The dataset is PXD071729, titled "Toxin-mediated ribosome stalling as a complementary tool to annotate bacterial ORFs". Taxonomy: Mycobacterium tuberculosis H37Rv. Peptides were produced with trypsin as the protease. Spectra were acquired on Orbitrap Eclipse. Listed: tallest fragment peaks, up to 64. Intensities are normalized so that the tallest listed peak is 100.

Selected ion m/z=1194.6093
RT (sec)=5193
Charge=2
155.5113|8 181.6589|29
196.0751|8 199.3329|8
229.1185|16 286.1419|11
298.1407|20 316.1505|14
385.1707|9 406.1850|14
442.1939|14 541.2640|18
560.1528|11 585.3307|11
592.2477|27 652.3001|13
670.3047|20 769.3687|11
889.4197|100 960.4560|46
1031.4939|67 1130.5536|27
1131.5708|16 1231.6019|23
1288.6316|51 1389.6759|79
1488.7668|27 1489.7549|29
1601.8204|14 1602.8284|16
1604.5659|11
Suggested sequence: VESVSEGVLVTGTVAAPTVGEC[+57.0215]AR
Confidence: 0.99
Mods: carbamidomethylation on C22
Formula: C100H170N28O37S
Theoretical neutral mass: 2387.2002 Da
Precursor error: +1.6 ppm
Explained intensity: 73%
Bond coverage: 12 of 23
Source protein: Uncharacterized protein Rv2926c (Rv2926c, P9WL17)
Protein positions: 75-98
Species: Mycobacterium tuberculosis
Residues whose order the peaks leave open: V1-E2, V4-V8, L9-V10, P17-V19, G20-E21, C22-R24
Ions assigned: 229.1185 is b2 | 286.1419 is EGV internal | 298.1407 is b3-H2O | 316.1505 is b3 | 406.1850 is y3 | 592.2477 is y5 | 670.3047 is b7-H2O | 769.3687 is b8-H2O | 889.4197 is y8 | 960.4560 is y9 | 1031.4939 is y10 | 1130.5536 is y11 | 1231.6019 is y12 | 1288.6316 is y13 | 1389.6759 is y14 | 1601.8204 is y16 | 1602.8284 is y16 M+1